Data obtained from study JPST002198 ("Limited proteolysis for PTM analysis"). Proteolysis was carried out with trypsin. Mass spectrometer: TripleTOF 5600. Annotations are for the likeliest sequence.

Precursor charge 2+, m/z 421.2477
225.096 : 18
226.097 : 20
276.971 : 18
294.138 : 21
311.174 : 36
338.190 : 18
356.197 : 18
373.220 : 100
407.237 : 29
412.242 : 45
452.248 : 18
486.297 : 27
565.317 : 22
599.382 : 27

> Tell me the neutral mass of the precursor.
840.481 Da. Working: subtract the proton mass 1.00728 from the m/z, then multiply by 2.

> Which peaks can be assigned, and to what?
225.10 b(2)-H2O, 356.20 b(3), 373.22 y(3), 412.24 p-H2O++, 452.25 b(4)-NH3, 486.30 y(4), 599.38 y(5)

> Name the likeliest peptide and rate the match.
{"QNILPTR": "95%"}